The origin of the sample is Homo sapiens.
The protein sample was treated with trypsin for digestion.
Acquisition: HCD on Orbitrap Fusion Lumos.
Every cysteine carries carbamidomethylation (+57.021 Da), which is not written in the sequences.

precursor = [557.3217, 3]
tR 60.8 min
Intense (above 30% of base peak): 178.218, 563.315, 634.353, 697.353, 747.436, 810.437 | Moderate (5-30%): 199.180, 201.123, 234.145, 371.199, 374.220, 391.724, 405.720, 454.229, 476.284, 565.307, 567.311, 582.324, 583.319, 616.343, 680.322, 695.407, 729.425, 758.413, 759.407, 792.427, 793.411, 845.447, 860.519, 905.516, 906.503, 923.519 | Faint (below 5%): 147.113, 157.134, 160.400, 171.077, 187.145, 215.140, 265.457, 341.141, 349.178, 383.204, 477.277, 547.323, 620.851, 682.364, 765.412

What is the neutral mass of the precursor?
It comes to 1668.943 Da, via (m/z − 1.00728) × 3.

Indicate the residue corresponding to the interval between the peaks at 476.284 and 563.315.
It works out to 87.031, which fits serine (S) (residue mass 87.032).

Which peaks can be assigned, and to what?
y6 747.44; y5 634.35; b7 810.44; b6 697.35; y4 563.32; b8 923.52; y7 860.52; y3 476.28; b7-H2O 792.43; a2 201.12; b7^2 405.72; b7-NH3 793.41; b6-NH3 680.32; y2 234.15; b8-H2O 905.52; y6-H2O 729.43; int. PENLL 567.31; int. PENL 454.23; b8-NH3 906.50; y6^2 374.22; y5-H2O 616.34; y1 147.11; b6^2 349.18

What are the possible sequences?
DLKPENLLLASK[+114.0429]SK [99%]